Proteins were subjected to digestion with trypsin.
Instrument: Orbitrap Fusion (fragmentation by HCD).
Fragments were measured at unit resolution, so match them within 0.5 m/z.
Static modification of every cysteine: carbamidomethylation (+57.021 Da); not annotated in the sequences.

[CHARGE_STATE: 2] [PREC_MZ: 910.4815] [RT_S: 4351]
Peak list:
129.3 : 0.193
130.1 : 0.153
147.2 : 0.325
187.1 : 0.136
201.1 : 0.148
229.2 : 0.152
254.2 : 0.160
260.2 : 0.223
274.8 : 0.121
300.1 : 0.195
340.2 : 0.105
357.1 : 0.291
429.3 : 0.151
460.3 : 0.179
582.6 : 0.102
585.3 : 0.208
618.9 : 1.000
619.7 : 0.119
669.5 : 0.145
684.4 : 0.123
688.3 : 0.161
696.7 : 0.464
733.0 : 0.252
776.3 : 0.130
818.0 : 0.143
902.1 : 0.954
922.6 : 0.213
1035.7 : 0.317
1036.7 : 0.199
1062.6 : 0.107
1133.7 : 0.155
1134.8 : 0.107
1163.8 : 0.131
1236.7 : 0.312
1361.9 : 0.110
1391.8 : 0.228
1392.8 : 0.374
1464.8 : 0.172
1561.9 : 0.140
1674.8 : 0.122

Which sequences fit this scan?
- EGLEPMKLYAIDEAIK: firm, 99%

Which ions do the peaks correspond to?
147.2 y1, 187.1 b2, 260.2 y2, 300.1 b3, 429.3 b4, 460.3 y4, 582.6 y10^2, 688.3 y6, 696.7 y12^2, 922.6 y8, 1035.7 y9, 1036.7 y9 isotope, 1163.8 y10, 1391.8 y12

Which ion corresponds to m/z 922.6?
The ion y8 gives the peak at m/z 922.6; it corresponds to the last 8 residues (YAIDEAIK), charge 1+.

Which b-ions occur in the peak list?
b2, b3 and b4.